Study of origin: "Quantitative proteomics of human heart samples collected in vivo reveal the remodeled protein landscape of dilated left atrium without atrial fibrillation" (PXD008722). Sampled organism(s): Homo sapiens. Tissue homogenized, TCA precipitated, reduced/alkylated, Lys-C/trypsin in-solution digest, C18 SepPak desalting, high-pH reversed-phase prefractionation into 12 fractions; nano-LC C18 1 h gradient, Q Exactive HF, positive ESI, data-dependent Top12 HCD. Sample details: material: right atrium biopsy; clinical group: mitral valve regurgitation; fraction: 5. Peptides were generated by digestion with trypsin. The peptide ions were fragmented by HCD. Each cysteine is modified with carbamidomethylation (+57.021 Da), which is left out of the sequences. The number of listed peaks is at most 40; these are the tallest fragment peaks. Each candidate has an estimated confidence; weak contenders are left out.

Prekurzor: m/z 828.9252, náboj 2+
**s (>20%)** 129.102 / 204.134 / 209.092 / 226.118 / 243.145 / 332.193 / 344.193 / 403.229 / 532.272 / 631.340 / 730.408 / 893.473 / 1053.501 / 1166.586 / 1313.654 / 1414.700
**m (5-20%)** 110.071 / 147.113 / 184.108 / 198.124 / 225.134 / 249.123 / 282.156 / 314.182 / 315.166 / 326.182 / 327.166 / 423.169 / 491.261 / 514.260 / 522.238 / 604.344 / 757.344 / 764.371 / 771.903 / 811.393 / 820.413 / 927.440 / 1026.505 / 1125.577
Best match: NKTFLCYVVEAQGK
Estimated confidence: very strong
Modifications: only the fixed ones | Chemical formula: C74H117N19O22S | Theoretical neutral mass: 1655.8341 Da | Intensity explained: 89% | Cleavages seen: 13 of 13 | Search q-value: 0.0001 | Source protein: C->U-editing enzyme APOBEC-2 (APOBEC2, Q9Y235) | Residues the ladder does not order: none
Peak identities: y1 at 147.113, y2 at 204.134, y3 at 332.193, y4 at 403.229, y5 at 532.272, y6 at 631.340, y7 at 730.408, y8 at 893.473, y9 at 1053.501, y10 at 1166.586, y11 at 1313.654, y12 at 1414.700, y13^2+ at 771.903, b2 at 243.145, b3 at 344.193, b4 at 491.261, b5 at 604.344, b6 at 764.371, b7 at 927.440, b8 at 1026.505, b9 at 1125.577, y1-H2O at 129.102, y3-H2O at 314.182, y3-NH3 at 315.166, y5-H2O at 514.260, b2-H2O at 225.134, b2-NH3 at 226.118, b3-H2O at 326.182, b3-NH3 at 327.166, prec-NH3^2+ at 820.413, internal TF at 249.123, internal CYV at 423.169, internal TFLC at 522.238